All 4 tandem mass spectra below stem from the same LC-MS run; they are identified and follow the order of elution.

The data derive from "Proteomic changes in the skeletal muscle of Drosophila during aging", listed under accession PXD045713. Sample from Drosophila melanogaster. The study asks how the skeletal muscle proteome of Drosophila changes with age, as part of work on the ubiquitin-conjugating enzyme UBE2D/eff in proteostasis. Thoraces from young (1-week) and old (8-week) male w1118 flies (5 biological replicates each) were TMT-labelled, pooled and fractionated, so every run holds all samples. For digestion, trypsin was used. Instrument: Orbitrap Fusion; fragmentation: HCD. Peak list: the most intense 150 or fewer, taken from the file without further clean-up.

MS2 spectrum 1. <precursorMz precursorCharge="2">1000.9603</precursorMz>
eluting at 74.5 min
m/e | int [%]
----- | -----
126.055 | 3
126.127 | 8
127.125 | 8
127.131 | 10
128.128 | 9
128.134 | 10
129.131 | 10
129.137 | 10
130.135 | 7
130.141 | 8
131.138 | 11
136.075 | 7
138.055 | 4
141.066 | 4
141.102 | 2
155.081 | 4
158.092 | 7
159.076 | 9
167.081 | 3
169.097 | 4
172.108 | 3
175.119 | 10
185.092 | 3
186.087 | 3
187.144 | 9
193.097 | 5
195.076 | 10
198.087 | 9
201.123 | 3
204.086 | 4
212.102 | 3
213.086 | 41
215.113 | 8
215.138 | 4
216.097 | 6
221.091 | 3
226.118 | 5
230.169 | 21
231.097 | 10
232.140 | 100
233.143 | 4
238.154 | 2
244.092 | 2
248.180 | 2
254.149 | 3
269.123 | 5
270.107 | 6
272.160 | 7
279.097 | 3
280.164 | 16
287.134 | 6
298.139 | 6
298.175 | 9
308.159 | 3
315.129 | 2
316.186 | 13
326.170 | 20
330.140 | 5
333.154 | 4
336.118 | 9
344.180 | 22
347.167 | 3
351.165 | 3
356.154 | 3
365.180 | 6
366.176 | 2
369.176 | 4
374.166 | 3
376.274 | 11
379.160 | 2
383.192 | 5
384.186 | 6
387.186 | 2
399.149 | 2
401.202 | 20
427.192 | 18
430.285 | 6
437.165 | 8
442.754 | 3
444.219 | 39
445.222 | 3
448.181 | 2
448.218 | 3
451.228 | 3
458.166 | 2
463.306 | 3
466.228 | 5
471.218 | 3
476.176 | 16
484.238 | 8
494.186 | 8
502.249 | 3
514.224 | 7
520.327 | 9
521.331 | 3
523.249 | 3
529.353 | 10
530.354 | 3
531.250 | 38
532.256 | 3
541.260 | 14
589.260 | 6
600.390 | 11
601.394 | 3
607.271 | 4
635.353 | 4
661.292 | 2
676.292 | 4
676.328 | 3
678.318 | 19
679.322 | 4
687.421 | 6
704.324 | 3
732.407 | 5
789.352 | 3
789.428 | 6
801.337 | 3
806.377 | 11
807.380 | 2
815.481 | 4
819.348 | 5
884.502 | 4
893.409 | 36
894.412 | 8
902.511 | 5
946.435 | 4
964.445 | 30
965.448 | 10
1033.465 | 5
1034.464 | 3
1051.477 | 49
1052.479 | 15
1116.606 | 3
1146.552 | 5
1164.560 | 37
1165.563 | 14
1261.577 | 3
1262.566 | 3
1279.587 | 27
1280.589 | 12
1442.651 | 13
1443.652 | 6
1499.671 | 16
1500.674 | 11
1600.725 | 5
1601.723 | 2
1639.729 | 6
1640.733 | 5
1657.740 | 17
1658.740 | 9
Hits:
1. [Acetyl]-STIGTGYDLSASQFSPDGR [99%]
Calculated monoisotopic mass: 1999.9123 Da; Taxon: Drosophila melanogaster; Order not fixed by the main ion series: S1-T2
Explained peaks: [(175.119, "y1"), (232.140, "y2"), (347.167, "y3"), (444.219, "y4"), (531.250, "y5"), (678.318, "y6"), (806.377, "y7"), (893.409, "y8"), (964.445, "y9"), (1051.477, "y10"), (1164.560, "y11"), (1279.587, "y12"), (1442.651, "y13"), (1499.671, "y14"), (1600.725, "y15"), (1657.740, "y16"), (231.097, "b2"), (344.180, "b3"), (401.202, "b4"), (502.249, "b5"), (158.092, "y1-NH3"), (215.113, "y2-NH3"), (330.140, "y3-NH3"), (427.192, "y4-NH3"), (514.224, "y5-NH3"), (661.292, "y6-NH3"), (789.352, "y7-NH3"), (946.435, "y9-H2O"), (1033.465, "y10-H2O"), (1146.552, "y11-H2O"), (1261.577, "y12-H2O"), (1639.729, "y16-H2O"), (213.086, "b2-H2O"), (326.170, "b3-H2O"), (383.192, "b4-H2O"), (484.238, "b5-H2O"), (541.260, "b6-H2O"), (704.324, "b7-H2O"), (819.348, "b8-H2O"), (316.186, "a3"), (141.066, "internal GT-H2O"), (159.076, "internal GT"), (167.081, "internal SP-H2O"), (185.092, "internal SP"), (187.144, "internal TI-CO"), (193.097, "internal GY-CO"), (198.087, "internal SQ-H2O"), (201.123, "internal LS"), (215.138, "internal TI"), (216.097, "internal SQ"), (221.091, "internal GY"), (254.149, "internal TIG-H2O"), (269.123, "internal ASQ-H2O"), (270.107, "internal PDG"), (272.160, "internal TIG"), (279.097, "internal YD"), (287.134, "internal ASQ"), (336.118, "internal GYD"), (374.166, "internal SASQ"), (379.160, "internal GTGY"), (387.186, "internal DLSA"), (437.165, "internal TGYD"), (136.075, "imm Y"), (126.127, "tag reporter"), (127.125, "tag reporter"), (127.131, "tag reporter"), (128.128, "tag reporter"), (128.134, "tag reporter"), (129.131, "tag reporter"), (129.137, "tag reporter"), (130.135, "tag reporter"), (130.141, "tag reporter"), (131.138, "tag reporter"), (233.143, "y2 isotope"), (445.222, "y4 isotope"), (532.256, "y5 isotope"), (679.322, "y6 isotope"), (807.380, "y7 isotope"), (894.412, "y8 isotope"), (965.448, "y9 isotope"), (1034.464, "y10-H2O isotope"), (1052.479, "y10 isotope"), (1165.563, "y11 isotope"), (1280.589, "y12 isotope"), (1443.652, "y13 isotope"), (1500.674, "y14 isotope"), (1601.723, "y15 isotope"), (1640.733, "y16-H2O isotope"), (1658.740, "y16 isotope")]

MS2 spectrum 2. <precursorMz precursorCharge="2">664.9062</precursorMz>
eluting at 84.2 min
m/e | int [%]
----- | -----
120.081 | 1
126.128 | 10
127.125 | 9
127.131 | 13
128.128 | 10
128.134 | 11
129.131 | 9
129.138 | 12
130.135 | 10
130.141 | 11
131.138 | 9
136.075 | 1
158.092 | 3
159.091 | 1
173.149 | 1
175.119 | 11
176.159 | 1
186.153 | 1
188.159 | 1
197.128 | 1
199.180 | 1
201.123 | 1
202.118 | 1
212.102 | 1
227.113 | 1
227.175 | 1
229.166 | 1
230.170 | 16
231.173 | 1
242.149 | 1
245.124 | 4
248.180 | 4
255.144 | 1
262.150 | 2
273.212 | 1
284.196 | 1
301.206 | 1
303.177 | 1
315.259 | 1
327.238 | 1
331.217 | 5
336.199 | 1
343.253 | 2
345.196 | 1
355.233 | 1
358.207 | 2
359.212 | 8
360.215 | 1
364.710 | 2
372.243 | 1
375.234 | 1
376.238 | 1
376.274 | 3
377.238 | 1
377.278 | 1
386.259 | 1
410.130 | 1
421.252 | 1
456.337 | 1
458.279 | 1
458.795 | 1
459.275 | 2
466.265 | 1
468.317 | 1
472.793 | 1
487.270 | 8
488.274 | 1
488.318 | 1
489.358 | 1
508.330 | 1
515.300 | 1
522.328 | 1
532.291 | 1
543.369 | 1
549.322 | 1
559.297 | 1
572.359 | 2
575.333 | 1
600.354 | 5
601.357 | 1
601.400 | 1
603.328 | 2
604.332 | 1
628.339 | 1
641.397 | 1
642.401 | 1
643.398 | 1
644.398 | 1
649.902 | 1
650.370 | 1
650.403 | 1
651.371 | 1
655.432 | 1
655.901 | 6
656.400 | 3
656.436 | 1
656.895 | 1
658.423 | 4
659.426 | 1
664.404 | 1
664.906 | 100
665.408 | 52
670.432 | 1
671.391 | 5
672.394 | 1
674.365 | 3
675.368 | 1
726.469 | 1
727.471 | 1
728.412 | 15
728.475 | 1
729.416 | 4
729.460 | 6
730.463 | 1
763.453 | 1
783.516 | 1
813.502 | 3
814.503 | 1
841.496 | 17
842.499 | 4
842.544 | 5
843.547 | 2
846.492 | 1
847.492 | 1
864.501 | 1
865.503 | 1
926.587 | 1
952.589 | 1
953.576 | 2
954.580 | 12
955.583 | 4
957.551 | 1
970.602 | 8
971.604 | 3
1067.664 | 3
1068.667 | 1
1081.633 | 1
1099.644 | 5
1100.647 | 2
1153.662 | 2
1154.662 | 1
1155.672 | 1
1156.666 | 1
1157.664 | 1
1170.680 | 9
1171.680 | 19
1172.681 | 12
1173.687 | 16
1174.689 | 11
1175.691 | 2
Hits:
1. [TMT6plex]-EQLAGLLISR [99%]
Calculated monoisotopic mass: 1327.8026 Da; Taxon: Drosophila melanogaster; Order not fixed by the main ion series: none
Explained peaks: [(175.119, "y1"), (262.150, "y2"), (375.234, "y3"), (488.318, "y4"), (601.400, "y5"), (301.206, "y5^2+"), (658.423, "y6"), (729.460, "y7"), (842.544, "y8"), (970.602, "y9"), (359.212, "b1"), (487.270, "b2"), (600.354, "b3"), (671.391, "b4"), (728.412, "b5"), (841.496, "b6"), (954.580, "b7"), (1067.664, "b8"), (158.092, "y1-NH3"), (245.124, "y2-NH3"), (358.207, "y3-NH3"), (641.397, "y6-NH3"), (952.589, "y9-H2O"), (953.576, "y9-NH3"), (331.217, "a1"), (459.275, "a2"), (572.359, "a3"), (643.398, "a4"), (813.502, "a6"), (926.587, "a7"), (655.901, "precursor-H2O^2+"), (664.906, "precursor^2+"), (199.180, "internal LL-CO"), (201.123, "internal IS"), (227.175, "internal LL"), (242.149, "internal QL"), (284.196, "internal GLL"), (355.233, "internal LAGL"), (230.170, "intact tag"), (126.128, "tag reporter"), (127.125, "tag reporter"), (127.131, "tag reporter"), (128.128, "tag reporter"), (128.134, "tag reporter"), (129.131, "tag reporter"), (129.138, "tag reporter"), (130.135, "tag reporter"), (130.141, "tag reporter"), (131.138, "tag reporter"), (231.173, "intact tag isotope"), (360.215, "b1 isotope"), (488.274, "b2 isotope"), (601.357, "b3 isotope"), (656.400, "precursor-H2O^2+ isotope"), (659.426, "y6 isotope"), (665.408, "precursor^2+ isotope"), (672.394, "b4 isotope"), (729.416, "b5 isotope"), (730.463, "y7 isotope"), (814.503, "a6 isotope"), (842.499, "b6 isotope"), (843.547, "y8 isotope"), (955.583, "b7 isotope"), (971.604, "y9 isotope"), (1068.667, "b8 isotope")]

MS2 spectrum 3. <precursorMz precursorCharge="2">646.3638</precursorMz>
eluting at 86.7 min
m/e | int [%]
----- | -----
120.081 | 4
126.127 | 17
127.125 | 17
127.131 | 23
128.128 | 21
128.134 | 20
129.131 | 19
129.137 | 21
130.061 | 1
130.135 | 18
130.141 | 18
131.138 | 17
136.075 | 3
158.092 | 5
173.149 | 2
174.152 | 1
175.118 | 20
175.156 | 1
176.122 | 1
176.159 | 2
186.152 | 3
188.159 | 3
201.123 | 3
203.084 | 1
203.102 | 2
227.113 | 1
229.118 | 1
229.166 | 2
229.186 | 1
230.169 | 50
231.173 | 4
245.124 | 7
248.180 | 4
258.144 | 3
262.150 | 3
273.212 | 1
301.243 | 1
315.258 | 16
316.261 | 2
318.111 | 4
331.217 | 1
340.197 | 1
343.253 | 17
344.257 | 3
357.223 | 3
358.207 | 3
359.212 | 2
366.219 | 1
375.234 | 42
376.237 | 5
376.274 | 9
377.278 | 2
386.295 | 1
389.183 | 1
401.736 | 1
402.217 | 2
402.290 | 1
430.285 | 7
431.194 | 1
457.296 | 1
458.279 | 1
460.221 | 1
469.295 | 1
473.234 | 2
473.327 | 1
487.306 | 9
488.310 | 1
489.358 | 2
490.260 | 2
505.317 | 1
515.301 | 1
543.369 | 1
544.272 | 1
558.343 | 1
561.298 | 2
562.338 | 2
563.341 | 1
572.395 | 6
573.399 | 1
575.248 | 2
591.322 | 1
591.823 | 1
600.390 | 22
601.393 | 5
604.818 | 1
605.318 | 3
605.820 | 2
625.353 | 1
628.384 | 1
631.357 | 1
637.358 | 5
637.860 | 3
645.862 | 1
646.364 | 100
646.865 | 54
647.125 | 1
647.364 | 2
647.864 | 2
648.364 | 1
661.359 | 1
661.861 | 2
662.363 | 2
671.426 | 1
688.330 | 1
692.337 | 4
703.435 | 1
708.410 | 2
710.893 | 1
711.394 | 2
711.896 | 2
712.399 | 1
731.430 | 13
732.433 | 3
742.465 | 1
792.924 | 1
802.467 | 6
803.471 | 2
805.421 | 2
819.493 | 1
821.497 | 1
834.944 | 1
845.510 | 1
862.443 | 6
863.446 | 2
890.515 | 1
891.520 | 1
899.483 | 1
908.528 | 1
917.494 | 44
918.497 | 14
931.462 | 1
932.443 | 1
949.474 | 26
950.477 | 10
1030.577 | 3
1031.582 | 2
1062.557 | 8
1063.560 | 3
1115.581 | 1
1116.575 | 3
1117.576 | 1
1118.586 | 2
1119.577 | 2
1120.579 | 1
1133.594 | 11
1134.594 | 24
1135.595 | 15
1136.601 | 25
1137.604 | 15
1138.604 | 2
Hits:
1. [TMT6plex]-ISGIMADLSR [99%]
Calculated monoisotopic mass: 1290.7169 Da; Order not fixed by the main ion series: none
Explained peaks: [(175.118, "y1"), (262.150, "y2"), (375.234, "y3"), (490.260, "y4"), (561.298, "y5"), (692.337, "y6"), (805.421, "y7"), (862.443, "y8"), (949.474, "y9"), (343.253, "b1"), (430.285, "b2"), (487.306, "b3"), (600.390, "b4"), (731.430, "b5"), (802.467, "b6"), (917.494, "b7"), (1030.577, "b8"), (158.092, "y1-NH3"), (245.124, "y2-NH3"), (357.223, "y3-H2O"), (358.207, "y3-NH3"), (473.234, "y4-NH3"), (544.272, "y5-NH3"), (931.462, "y9-H2O"), (932.443, "y9-NH3"), (469.295, "b3-H2O"), (899.483, "b7-H2O"), (315.258, "a1"), (402.290, "a2"), (572.395, "a4"), (703.435, "a5"), (637.358, "precursor-H2O^2+"), (646.364, "precursor^2+"), (201.123, "internal LS"), (203.084, "internal MA"), (229.118, "internal DL"), (258.144, "internal SGI"), (318.111, "internal MAD"), (389.183, "internal SGIM"), (431.194, "internal IMAD"), (230.169, "intact tag"), (126.127, "tag reporter"), (127.125, "tag reporter"), (127.131, "tag reporter"), (128.128, "tag reporter"), (128.134, "tag reporter"), (129.131, "tag reporter"), (129.137, "tag reporter"), (130.135, "tag reporter"), (130.141, "tag reporter"), (131.138, "tag reporter"), (176.122, "y1 isotope"), (231.173, "intact tag isotope"), (316.261, "a1 isotope"), (344.257, "b1 isotope"), (376.237, "y3 isotope"), (488.310, "b3 isotope"), (573.399, "a4 isotope"), (601.393, "b4 isotope"), (637.860, "precursor-H2O^2+ isotope"), (646.865, "precursor^2+ isotope"), (647.364, "precursor^2+ 2nd isotope"), (647.864, "precursor^2+ 3rd isotope"), (732.433, "b5 isotope"), (803.471, "b6 isotope"), (863.446, "y8 isotope"), (918.497, "b7 isotope"), (950.477, "y9 isotope"), (1031.582, "b8 isotope")]

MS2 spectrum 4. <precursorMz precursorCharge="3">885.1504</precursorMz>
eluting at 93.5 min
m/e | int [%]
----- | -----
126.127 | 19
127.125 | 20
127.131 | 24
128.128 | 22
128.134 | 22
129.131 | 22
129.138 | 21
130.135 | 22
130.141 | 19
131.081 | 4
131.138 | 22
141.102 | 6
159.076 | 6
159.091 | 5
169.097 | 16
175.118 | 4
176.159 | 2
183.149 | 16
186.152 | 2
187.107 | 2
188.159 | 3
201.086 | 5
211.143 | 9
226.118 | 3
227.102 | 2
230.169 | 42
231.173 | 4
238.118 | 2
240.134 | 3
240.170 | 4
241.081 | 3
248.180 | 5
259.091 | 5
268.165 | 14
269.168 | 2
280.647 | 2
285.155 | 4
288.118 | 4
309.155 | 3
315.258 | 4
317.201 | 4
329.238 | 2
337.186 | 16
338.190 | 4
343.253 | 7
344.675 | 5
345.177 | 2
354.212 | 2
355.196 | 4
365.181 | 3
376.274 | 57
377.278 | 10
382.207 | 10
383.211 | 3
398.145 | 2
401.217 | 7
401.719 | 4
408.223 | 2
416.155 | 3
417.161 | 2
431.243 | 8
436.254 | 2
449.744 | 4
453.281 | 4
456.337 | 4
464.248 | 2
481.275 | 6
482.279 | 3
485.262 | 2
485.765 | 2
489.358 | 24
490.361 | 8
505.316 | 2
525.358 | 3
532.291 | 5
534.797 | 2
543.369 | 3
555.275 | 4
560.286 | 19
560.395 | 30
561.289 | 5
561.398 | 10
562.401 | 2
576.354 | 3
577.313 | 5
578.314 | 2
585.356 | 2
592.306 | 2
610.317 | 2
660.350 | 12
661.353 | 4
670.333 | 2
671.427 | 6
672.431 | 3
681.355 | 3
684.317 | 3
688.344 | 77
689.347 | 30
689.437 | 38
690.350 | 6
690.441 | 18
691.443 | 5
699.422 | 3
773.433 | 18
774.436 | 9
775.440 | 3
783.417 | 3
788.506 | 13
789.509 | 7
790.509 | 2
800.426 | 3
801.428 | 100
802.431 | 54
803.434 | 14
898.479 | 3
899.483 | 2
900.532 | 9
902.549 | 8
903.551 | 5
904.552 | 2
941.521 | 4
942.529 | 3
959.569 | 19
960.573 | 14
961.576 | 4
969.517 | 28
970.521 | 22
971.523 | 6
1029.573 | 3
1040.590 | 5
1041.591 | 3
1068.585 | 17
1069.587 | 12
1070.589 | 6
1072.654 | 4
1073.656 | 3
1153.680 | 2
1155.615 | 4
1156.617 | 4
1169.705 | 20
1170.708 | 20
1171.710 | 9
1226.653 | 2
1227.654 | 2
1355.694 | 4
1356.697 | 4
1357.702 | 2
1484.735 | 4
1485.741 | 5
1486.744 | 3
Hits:
1. [TMT6plex]-SNEQLPAVSAEEPLGNVEAIK[TMT6plex] [99%]
Calculated monoisotopic mass: 2652.4376 Da; Taxon: Drosophila melanogaster; Order not fixed by the main ion series: none
Explained peaks: [(376.274, "y1"), (489.358, "y2"), (560.395, "y3"), (689.437, "y4"), (788.506, "y5"), (902.549, "y6"), (959.569, "y7"), (1072.654, "y8"), (1169.705, "y9"), (585.356, "y9^2+"), (317.201, "b1"), (431.243, "b2"), (560.286, "b3"), (688.344, "b4"), (801.428, "b5"), (898.479, "b6"), (969.517, "b7"), (1068.585, "b8"), (1155.615, "b9"), (1226.653, "b10"), (1355.694, "b11"), (1484.735, "b12"), (543.369, "y3-NH3"), (671.427, "y4-H2O"), (576.354, "y9-H2O^2+"), (670.333, "b4-H2O"), (783.417, "b5-H2O"), (532.291, "a3"), (660.350, "a4"), (773.433, "a5"), (941.521, "a7"), (1040.590, "a8"), (131.081, "internal SA-CO"), (141.102, "internal PA-CO"), (159.076, "internal SA"), (169.097, "internal PA"), (183.149, "internal LP-CO"), (187.107, "internal VS"), (201.086, "internal AE"), (211.143, "internal LP"), (227.102, "internal EP"), (241.081, "internal EE-H2O"), (259.091, "internal EE"), (268.165, "internal PAV"), (285.155, "internal LGN"), (288.118, "internal SAE"), (355.196, "internal PAVS"), (382.207, "internal PLGN"), (417.161, "internal SAEE"), (481.275, "internal PLGNV"), (555.275, "internal PAVSAE"), (610.317, "internal PLGNVE"), (230.169, "intact tag"), (126.127, "tag reporter"), (127.125, "tag reporter"), (127.131, "tag reporter"), (128.128, "tag reporter"), (128.134, "tag reporter"), (129.131, "tag reporter"), (129.138, "tag reporter"), (130.135, "tag reporter"), (130.141, "tag reporter"), (131.138, "tag reporter"), (231.173, "intact tag isotope"), (269.168, "internal PAV isotope"), (377.278, "y1 isotope"), (383.211, "internal PLGN isotope"), (482.279, "internal PLGNV isotope"), (490.361, "y2 isotope"), (561.289, "b3 isotope"), (561.398, "y3 isotope"), (562.401, "y3 2nd isotope"), (661.353, "a4 isotope"), (672.431, "y4-H2O isotope"), (689.347, "b4 isotope"), (690.350, "b4 2nd isotope"), (690.441, "y4 isotope"), (691.443, "y4 2nd isotope"), (774.436, "a5 isotope"), (775.440, "a5 2nd isotope"), (789.509, "y5 isotope"), (790.509, "y5 2nd isotope"), (802.431, "b5 isotope"), (803.434, "b5 2nd isotope"), (899.483, "b6 isotope"), (903.551, "y6 isotope"), (904.552, "y6 2nd isotope"), (942.529, "a7 isotope"), (960.573, "y7 isotope"), (961.576, "y7 2nd isotope"), (970.521, "b7 isotope"), (971.523, "b7 2nd isotope"), (1041.591, "a8 isotope"), (1069.587, "b8 isotope"), (1070.589, "b8 2nd isotope"), (1073.656, "y8 isotope"), (1156.617, "b9 isotope"), (1170.708, "y9 isotope"), (1171.710, "y9 2nd isotope"), (1227.654, "b10 isotope"), (1356.697, "b11 isotope"), (1357.702, "b11 2nd isotope"), (1485.741, "b12 isotope"), (1486.744, "b12 2nd isotope")]